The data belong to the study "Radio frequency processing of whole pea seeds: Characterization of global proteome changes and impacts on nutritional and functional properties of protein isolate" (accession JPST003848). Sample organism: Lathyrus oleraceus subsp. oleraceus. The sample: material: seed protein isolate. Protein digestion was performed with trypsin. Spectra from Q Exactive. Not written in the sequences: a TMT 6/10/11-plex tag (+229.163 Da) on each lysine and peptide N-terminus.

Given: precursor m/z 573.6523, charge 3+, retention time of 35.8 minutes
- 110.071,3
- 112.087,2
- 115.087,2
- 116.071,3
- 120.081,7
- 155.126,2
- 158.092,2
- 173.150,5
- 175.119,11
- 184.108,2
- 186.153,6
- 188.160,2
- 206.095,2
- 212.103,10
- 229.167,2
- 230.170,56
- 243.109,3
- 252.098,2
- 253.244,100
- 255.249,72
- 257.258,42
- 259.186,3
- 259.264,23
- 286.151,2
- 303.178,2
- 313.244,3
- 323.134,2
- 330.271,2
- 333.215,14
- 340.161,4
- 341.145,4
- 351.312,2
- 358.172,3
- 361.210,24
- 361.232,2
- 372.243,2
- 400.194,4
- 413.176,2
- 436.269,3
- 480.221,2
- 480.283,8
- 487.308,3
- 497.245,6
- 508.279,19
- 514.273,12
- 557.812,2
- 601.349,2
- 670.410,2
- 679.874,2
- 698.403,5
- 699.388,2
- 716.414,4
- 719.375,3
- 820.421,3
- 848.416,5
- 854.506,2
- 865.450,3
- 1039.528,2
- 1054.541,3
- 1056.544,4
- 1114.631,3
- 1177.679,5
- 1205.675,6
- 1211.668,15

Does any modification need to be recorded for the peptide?
No.

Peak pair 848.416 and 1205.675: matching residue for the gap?
Delta = 357.259; match: lysine (K) with a TMT 6/10/11-plex tag (residue mass 357.258).

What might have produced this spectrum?
MFPNEKPNQR [0.99]

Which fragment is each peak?
112.087 [imm(R-NH3)] | 120.081 [imm(F)] | 158.092 [y1-NH3] | 175.119 [y1] | 230.170 [cleaved tag] | 286.151 [y2-NH3] | 303.178 [y2] | 323.134 [int PNE-H2O] | 333.215 [a1] | 340.161 [int PNQ] | 341.145 [int PNE] | 361.210 [b1] | 400.194 [y3-NH3] | 436.269 [y5^2+] | 480.283 [a2] | 497.245 [y4-NH3] | 508.279 [b2] | 514.273 [y4] | 557.812 [y7^2+] | 601.349 [int NEK] | 679.874 [y9^2+] | 698.403 [int PNEK] | 719.375 [b4] | 820.421 [a5] | 848.416 [b5] | 854.506 [y5-NH3] | 1177.679 [a6] | 1205.675 [b6] | 1211.668 [y8]

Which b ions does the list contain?
b1, b2, b4, b5 and b6.

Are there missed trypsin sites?
None.

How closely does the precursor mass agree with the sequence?
Calculation gives m/z 573.6519, hence an error of +0.6 ppm.